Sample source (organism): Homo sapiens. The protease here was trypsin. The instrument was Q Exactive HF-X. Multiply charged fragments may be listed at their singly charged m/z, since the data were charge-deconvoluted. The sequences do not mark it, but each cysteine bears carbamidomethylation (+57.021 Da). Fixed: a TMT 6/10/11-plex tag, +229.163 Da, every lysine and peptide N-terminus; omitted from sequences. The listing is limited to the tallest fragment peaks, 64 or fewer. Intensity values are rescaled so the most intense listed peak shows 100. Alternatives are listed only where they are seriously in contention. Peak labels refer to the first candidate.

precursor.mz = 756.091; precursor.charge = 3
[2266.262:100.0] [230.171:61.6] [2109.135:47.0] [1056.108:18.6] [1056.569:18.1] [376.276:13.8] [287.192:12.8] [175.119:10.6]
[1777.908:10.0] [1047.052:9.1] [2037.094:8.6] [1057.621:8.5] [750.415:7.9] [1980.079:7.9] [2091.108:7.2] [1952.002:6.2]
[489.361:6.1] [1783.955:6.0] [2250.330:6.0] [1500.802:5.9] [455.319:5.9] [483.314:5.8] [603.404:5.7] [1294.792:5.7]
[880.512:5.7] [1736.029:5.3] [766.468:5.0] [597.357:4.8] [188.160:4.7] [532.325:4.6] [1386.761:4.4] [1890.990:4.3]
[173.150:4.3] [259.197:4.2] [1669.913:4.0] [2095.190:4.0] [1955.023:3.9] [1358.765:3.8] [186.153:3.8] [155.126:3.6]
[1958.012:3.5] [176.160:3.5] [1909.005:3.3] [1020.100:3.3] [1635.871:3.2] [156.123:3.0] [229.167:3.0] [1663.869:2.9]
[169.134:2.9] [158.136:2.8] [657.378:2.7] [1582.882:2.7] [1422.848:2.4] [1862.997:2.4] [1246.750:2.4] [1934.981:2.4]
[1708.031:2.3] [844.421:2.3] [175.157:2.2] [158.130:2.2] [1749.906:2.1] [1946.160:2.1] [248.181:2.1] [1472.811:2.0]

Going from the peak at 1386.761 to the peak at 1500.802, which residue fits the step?
They sit 114.041 apart, and that matches asparagine (N) (residue mass 114.043).

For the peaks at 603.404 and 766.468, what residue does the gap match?
Gap 163.064: tyrosine (Y), residue mass 163.063.

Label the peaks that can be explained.
230.17: whole tag | 259.20: a(1) | 287.19: b(1) | 376.28: y(1) | 455.32: a(3) | 483.31: b(3) | 489.36: y(2) | 597.36: b(4) | 603.40: y(3) | 750.42: prec-NH3+++ | 766.47: y(4) | 844.42: b(6) | 880.51: y(5) | 1294.79: y(7) | 1358.77: a(9) | 1386.76: b(9) | 1422.85: y(8) | 1472.81: a(10) | 1500.80: b(10) | 1582.88: y(9) | 1635.87: a(11) | 1663.87: b(11) | 1669.91: y(10) | 1749.91: a(12) | 1777.91: b(12) | 1783.96: y(11) | 1863.00: a(13) | 1890.99: b(13) | 1980.08: y(13) | 2266.26: prec

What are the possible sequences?
#1 GPVNSCQGKNYNLK: secure, 99%

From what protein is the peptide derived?
Structural maintenance of chromosomes flexible hinge domain-containing protein 1 (SMCHD1, A6NHR9), residues 892 to 905.

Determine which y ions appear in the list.
y1, y2, y3, y4, y5, y7, y8, y9, y10, y11 and y13.

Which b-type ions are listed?
b1, b3, b4, b6, b9, b10, b11, b12 and b13.

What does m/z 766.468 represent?
Ion: y(4). m/z: 766.468. Corresponds to the last 4 residues (YNLK), charge 1+.